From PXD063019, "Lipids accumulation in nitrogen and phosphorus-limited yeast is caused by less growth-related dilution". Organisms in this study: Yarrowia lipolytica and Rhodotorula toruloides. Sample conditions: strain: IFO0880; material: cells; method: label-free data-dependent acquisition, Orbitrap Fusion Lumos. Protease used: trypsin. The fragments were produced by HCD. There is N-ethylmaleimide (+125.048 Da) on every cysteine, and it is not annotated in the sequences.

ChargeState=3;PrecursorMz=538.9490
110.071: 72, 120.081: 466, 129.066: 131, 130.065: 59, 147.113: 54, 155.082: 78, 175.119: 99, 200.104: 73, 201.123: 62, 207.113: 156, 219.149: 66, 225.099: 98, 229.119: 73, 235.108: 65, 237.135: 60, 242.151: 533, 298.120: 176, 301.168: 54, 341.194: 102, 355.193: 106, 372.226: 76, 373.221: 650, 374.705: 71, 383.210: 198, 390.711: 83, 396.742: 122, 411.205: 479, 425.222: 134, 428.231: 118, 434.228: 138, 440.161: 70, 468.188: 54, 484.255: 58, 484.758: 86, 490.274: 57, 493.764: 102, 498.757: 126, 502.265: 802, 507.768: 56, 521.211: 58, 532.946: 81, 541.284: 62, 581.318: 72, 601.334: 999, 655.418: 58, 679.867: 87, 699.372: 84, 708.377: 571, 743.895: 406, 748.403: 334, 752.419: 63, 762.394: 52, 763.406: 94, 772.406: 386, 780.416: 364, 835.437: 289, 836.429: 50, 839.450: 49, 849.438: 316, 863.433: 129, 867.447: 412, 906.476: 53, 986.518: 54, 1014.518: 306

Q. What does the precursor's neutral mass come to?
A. 1613.825 Da, i.e. (m/z − 1.00728) × 3.

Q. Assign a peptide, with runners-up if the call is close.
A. AGAGGRAPAASFVEPTR
How sure: 99%

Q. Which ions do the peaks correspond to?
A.
175.119 y1+
373.221 y3+
502.265 y4+
601.334 y5+
301.168 y5++
748.403 y6+
374.705 y6++
835.437 y7+
906.476 y8+
679.867 y13++
708.377 y14++
743.895 y15++
772.406 y16++
129.066 b2+
200.104 b3+
541.284 b7+
355.193 b9++
780.416 b10+
390.711 b10++
867.447 b11+
434.228 b11++
1014.518 b12+
507.768 b12++
484.255 y4-H2O+
699.372 y14-H2O++
763.406 y16-H2O++
849.438 b11-H2O+
425.222 b11-H2O++
498.757 b12-H2O++
752.419 a10+
839.450 a11+
986.518 a12+
532.946 prec-H2O+++
201.123 internal VE-CO
207.113 internal SF-CO
229.119 internal VE
235.108 internal SF
120.081 immonium F

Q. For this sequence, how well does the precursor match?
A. That is an error of -1.4 ppm, since the calculated m/z is 538.9497.